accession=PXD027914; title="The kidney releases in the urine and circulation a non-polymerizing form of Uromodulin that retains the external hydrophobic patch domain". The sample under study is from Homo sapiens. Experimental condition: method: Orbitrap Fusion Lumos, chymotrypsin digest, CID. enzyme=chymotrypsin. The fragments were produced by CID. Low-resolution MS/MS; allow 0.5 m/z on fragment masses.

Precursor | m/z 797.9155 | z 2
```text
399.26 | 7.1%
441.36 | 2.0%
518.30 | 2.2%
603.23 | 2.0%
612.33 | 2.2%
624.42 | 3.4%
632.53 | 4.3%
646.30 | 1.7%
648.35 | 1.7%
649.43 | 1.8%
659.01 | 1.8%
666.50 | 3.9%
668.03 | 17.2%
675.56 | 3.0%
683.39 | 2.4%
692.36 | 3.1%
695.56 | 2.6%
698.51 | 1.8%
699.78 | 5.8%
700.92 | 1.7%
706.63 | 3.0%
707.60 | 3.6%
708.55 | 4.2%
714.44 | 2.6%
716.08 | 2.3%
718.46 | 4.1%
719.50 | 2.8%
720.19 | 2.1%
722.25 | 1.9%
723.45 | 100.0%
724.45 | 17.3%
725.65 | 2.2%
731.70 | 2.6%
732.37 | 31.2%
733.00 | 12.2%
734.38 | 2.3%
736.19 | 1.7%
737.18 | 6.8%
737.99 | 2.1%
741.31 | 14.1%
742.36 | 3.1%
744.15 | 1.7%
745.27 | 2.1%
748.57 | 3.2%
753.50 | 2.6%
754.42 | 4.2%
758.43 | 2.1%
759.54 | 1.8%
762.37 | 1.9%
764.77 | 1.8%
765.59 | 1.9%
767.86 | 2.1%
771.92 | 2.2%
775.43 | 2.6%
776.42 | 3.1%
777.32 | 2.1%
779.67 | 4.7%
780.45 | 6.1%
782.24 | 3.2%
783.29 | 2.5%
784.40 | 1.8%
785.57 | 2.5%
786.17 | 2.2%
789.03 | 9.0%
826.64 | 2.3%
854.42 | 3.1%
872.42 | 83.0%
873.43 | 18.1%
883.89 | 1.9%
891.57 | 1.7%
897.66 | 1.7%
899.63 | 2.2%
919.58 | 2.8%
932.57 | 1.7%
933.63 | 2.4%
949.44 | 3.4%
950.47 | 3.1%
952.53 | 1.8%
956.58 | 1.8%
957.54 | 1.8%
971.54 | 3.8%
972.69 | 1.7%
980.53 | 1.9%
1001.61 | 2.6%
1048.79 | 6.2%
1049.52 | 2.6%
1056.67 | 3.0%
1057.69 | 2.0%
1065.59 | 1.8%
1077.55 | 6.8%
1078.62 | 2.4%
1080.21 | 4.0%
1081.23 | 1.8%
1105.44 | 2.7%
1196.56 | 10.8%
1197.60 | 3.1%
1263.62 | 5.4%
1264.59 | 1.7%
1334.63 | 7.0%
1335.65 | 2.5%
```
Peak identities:
518.30: y4
646.30: y5
775.43: y6
872.42: y7
971.54: y8
1196.56: y10
399.26: b3
624.42: b5
723.45: b6
949.44: b8
1077.55: b9
1263.62: b10
1334.63: b11
668.03: b11^2
732.37: b12^2
854.42: y7-H2O
1049.52: a9
789.03: prec-H2O^2
724.45: b6 iso1
873.43: y7 iso1
972.69: y8 iso1
1078.62: b9 iso1
1197.60: y10 iso1
1264.59: b10 iso1
1335.65: b11 iso1
Match: RLEPQVPEQWAEL
Estimated confidence: almost certain, 99%
PTMs: none
Chemical formula: C72H111N19O22
Mass error: +0.8 ppm
Matched intensity: 61%
Protein's organism: Homo sapiens
Neutral mass: 1593.816 Da